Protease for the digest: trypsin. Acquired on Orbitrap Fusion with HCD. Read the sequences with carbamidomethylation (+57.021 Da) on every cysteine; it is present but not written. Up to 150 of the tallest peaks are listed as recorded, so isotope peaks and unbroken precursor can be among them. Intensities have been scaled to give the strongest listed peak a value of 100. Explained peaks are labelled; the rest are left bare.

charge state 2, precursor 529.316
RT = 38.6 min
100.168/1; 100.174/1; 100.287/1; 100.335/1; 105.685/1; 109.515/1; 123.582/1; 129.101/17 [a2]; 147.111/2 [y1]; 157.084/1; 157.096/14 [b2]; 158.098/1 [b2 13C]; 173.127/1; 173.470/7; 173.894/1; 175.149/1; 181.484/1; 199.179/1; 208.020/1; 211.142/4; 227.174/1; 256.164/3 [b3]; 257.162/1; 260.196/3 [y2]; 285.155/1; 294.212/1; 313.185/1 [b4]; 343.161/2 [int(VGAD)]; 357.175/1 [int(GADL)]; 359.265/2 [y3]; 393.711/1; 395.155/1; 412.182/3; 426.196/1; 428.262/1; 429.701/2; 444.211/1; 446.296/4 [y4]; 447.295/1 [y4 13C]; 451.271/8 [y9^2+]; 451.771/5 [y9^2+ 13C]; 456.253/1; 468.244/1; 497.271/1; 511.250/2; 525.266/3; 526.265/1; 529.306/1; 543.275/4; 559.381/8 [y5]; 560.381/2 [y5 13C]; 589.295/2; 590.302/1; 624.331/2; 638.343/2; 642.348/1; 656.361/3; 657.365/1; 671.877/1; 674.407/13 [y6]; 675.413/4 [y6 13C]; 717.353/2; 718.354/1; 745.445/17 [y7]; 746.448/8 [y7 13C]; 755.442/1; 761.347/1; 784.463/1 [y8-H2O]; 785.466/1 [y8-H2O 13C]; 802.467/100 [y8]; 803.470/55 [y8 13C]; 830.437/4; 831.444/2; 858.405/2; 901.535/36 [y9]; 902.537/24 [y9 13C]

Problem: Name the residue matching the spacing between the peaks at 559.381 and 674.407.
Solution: The observed gap, 115.026, agrees with the residue mass of aspartate (D), 115.027.

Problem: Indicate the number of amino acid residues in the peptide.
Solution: Number of residues: 11.

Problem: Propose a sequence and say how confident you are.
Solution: GVVGADLSVIK (confident)

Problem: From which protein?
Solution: 60S ribosomal protein L24 (rpl24a, B6K1Y1), residues 81 to 91.

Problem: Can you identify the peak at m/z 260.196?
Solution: You are looking at y2 at m/z 260.196, which corresponds to the last 2 residues (IK), charge 1+.

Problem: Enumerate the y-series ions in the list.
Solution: y1, y2, y3, y4, y5, y6, y7, y8 and y9.

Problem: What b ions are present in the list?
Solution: b2, b3 and b4.